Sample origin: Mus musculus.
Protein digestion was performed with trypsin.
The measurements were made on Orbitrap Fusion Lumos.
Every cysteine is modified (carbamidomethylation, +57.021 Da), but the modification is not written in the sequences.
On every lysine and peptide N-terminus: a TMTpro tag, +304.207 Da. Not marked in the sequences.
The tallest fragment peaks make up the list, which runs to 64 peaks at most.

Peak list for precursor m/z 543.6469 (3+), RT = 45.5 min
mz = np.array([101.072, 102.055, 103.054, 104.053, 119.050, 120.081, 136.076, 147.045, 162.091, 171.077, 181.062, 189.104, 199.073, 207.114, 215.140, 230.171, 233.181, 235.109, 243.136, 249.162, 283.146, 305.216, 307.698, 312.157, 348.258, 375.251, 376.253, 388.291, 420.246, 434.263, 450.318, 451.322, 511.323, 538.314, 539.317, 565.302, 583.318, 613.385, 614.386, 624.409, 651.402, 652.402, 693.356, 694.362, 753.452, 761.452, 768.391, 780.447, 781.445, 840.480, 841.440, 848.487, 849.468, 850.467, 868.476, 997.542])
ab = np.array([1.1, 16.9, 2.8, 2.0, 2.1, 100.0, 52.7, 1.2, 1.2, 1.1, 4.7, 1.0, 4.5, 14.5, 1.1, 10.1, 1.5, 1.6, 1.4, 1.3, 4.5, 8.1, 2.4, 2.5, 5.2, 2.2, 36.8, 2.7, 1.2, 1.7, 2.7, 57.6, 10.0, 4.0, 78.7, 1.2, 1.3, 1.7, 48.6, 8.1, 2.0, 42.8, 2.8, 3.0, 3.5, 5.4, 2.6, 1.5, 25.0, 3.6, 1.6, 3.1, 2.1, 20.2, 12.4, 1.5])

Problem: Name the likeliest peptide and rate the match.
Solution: AYLESFYK (prob. 99%)

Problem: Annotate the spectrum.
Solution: 102.06 [imm(E)]; 120.08 [imm(F)]; 136.08 [imm(Y)]; 207.11 [int. SF-CO]; 215.14 [int. LE-CO]; 235.11 [int. SF]; 243.14 [int. LE]; 305.22 [tag ion]; 307.70 [y2++]; 348.26 [a1]; 376.25 [b1]; 451.32 [y1]; 511.32 [a2]; 539.32 [b2]; 614.39 [y2]; 624.41 [a3]; 652.40 [b3]; 753.45 [a4]; 761.45 [y3]; 781.45 [b4]; 840.48 [a5]; 848.49 [y4]; 850.47 [b5-H2O]; 868.48 [b5]; 997.54 [b6-H2O]

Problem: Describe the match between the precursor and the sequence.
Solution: Theory gives m/z 543.6442; the error is then +5.0 ppm.